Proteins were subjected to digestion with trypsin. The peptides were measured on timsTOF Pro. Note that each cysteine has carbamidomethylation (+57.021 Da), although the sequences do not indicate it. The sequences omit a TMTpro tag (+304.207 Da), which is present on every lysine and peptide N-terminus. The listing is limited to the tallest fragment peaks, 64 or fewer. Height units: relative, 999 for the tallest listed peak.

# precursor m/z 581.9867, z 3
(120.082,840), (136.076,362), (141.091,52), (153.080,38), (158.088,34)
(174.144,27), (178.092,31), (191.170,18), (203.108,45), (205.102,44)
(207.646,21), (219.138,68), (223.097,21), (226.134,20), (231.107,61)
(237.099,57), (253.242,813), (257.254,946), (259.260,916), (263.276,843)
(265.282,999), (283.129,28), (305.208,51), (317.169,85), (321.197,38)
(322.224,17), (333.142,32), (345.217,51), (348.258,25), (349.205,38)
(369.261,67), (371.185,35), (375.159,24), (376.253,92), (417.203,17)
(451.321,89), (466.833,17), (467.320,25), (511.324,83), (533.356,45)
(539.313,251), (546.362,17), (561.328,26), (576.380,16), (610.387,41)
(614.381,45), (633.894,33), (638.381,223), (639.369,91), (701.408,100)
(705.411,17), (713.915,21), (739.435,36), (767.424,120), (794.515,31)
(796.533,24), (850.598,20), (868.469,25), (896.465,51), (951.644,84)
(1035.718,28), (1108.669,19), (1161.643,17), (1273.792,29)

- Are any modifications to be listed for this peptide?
  No modifications to list.

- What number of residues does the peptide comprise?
  It has 9 residues.

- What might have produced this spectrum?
    AYVEEFSYK [0.99]

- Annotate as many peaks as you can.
  451.321	y1
614.381	y2
701.408	y3
376.253	b1
539.313	b2
638.381	b3
767.424	b4
896.465	b5
348.258	a1
610.387	a3
868.469	a5
120.082	immonium F
136.076	immonium Y

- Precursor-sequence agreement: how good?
  Since the calculated m/z is 581.9865, the error works out to +0.4 ppm.